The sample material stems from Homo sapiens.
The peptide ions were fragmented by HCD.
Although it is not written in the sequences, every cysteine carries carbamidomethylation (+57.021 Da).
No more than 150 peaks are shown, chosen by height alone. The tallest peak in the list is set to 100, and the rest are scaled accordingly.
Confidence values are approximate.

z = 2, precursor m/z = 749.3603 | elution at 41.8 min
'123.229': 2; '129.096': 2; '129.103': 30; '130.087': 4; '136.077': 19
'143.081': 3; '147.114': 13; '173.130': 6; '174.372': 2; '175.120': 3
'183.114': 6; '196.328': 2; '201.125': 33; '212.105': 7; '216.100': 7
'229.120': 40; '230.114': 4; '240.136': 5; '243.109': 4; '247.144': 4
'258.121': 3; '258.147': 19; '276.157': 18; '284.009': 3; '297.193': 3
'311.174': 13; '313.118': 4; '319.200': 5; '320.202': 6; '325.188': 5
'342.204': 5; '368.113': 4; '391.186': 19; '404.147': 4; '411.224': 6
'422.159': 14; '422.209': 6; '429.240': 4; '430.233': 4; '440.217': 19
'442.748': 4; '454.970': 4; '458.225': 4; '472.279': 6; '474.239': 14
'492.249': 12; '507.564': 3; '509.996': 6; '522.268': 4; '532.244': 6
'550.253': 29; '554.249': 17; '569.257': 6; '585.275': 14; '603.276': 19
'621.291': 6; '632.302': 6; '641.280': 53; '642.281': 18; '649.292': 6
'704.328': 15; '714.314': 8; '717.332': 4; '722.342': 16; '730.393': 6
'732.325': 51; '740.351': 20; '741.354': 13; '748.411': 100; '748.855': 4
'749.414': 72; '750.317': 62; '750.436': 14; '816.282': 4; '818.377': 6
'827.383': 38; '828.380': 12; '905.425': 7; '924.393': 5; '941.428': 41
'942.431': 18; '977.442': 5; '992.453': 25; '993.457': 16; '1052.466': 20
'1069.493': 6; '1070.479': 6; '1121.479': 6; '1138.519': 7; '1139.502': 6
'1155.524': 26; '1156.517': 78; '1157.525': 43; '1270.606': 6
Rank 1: LDISQNSVSYDEK
Conf.: 99%
Modifications: none
Molecular formula: C63H100N16O26
Calculated mass: 1496.6995 Da
Cleavages seen: 11 of 12
Protein: Toll-like receptor 1 (TLR1, Q15399)
Protein positions: 403-415
Taxon: Homo sapiens
Precursor neutral mass: 1496.706 Da
Matched peaks:
- 129.103: y1-H2O
- 130.087: y1-NH3
- 136.077: immonium Y
- 147.114: y1
- 201.125: a2
- 216.100: int. SQ
- 229.120: b2
- 243.109: int. QN
- 258.147: y2-H2O
- 276.157: y2
- 342.204: b3
- 391.186: y3
- 411.224: b4-H2O
- 429.240: b4
- 554.249: y4
- 641.280: y5
- 642.281: y5 isotope
- 722.342: y6-H2O
- 740.351: y6
- 741.354: y6 isotope
- 827.383: y7
- 828.380: y7 isotope
- 924.393: y8-NH3
- 941.428: y8
- 942.431: y8 isotope
- 1052.466: y9-NH3
- 1069.493: y9
- 1138.519: y10-H2O
- 1139.502: y10-NH3
- 1156.517: y10
- 1157.525: y10 isotope